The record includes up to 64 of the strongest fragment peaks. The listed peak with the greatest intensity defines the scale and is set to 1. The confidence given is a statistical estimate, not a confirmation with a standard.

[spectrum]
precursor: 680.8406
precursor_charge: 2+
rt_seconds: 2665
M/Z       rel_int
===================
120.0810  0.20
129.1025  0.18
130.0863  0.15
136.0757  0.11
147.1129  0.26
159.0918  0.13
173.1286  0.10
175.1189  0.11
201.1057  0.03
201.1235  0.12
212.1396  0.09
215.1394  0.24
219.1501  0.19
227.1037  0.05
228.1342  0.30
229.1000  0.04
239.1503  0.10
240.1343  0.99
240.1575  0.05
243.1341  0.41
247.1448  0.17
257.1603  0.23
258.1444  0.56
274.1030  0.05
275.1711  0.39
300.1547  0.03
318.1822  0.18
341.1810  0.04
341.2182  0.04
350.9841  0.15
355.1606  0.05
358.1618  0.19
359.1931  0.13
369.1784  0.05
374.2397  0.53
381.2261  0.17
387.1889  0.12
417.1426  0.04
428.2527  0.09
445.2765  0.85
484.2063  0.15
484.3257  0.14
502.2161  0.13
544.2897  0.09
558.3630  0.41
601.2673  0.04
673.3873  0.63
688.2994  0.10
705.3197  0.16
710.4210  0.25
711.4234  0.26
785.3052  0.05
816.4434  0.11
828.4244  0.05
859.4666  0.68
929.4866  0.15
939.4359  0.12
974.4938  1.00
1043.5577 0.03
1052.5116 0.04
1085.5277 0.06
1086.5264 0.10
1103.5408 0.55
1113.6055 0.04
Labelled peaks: 129.1025 -> y1-18, 130.0863 -> y1-17, 147.1129 -> y1, 159.0918 -> imm(W), 173.1286 -> internal SL-28, 201.1235 -> internal SL, 215.1394 -> internal LE-28, 228.1342 -> internal VQ, 240.1343 -> b3-18, 243.1341 -> internal LE, 257.1603 -> y2-18, 258.1444 -> b3, 275.1711 -> y2, 300.1547 -> internal DIA, 358.1618 -> internal LED, 359.1931 -> a4, 369.1784 -> b4-18, 374.2397 -> y3, 387.1889 -> b4, 417.1426 -> internal DWD, 428.2527 -> y4-17, 445.2765 -> y4, 484.2063 -> b5-18, 502.2161 -> b5, 558.3630 -> y5, 673.3873 -> y6, 688.2994 -> b6, 785.3052 -> b7-18, 859.4666 -> y7, 974.4938 -> y8, 1085.5277 -> y9-18, 1103.5408 -> y9
Sequence: GSLEDWDIAVQK (prob. 99%)
Mods: none
Chemical formula: C60H93N15O21
Calculated monoisotopic mass: 1359.6670 Da
Precursor error: -0.3 ppm
Share of listed intensity explained: 74%
Bond coverage: 9 of 11
Source protein: Spliceosome associated factor 3, U4/U6 recycling protein (SART3, Q15020)
Species: Homo sapiens
Order not fixed by the main ion series: G1-L3

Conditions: Taxonomy: Homo sapiens. For these spectra the fragmentation method was HCD.